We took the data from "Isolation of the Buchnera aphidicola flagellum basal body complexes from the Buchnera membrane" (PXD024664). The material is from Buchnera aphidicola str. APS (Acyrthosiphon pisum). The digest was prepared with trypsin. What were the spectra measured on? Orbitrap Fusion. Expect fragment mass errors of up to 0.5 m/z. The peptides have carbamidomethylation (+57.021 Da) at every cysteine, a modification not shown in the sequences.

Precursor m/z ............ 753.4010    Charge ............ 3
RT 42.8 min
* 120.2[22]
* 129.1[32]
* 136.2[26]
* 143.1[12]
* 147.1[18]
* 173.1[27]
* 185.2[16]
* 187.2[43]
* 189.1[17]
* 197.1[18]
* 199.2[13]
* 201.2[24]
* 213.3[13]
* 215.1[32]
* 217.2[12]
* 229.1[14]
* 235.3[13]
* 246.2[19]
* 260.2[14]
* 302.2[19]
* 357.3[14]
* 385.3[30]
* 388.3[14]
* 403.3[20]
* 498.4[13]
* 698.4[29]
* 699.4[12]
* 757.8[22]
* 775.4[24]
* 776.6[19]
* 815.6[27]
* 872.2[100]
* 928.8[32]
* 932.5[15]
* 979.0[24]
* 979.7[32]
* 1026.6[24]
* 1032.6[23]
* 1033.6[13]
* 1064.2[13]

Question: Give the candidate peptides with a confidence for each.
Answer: {"MGITILDVNFQTARPPEEVK": "very high"}

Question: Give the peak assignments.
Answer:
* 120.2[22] immonium F
* 129.1[32] y1-H2O
* 136.2[26] ?
* 143.1[12] ?
* 147.1[18] y1
* 173.1[27] ?
* 185.2[16] ?
* 187.2[43] ?
* 189.1[17] b2
* 197.1[18] ?
* 199.2[13] ?
* 201.2[24] ?
* 213.3[13] ?
* 215.1[32] ?
* 217.2[12] ?
* 229.1[14] y2-NH3
* 235.3[13] ?
* 246.2[19] y2
* 260.2[14] ?
* 302.2[19] b3
* 357.3[14] y3-H2O
* 385.3[30] b4-H2O or y10^3
* 388.3[14] ?
* 403.3[20] b4
* 498.4[13] ?
* 698.4[29] y6
* 699.4[12] y6 iso1
* 757.8[22] y13^2
* 775.4[24] ?
* 776.6[19] ?
* 815.6[27] y14^2
* 872.2[100] y15^2
* 928.8[32] y16^2
* 932.5[15] ?
* 979.0[24] y17^2
* 979.7[32] ?
* 1026.6[24] y9
* 1032.6[23] ?
* 1033.6[13] ?
* 1064.2[13] y19^2

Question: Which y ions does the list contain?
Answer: y1, y2, y6, y9, y13, y14, y15, y16, y17 and y19.

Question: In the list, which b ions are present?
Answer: b2, b3 and b4.

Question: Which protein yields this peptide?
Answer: Protein HflK (hflK, P57631), residues 216 to 235.

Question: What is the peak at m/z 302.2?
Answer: The peak at m/z 302.2 is b3: the first 3 residues (MGI), charge 1+.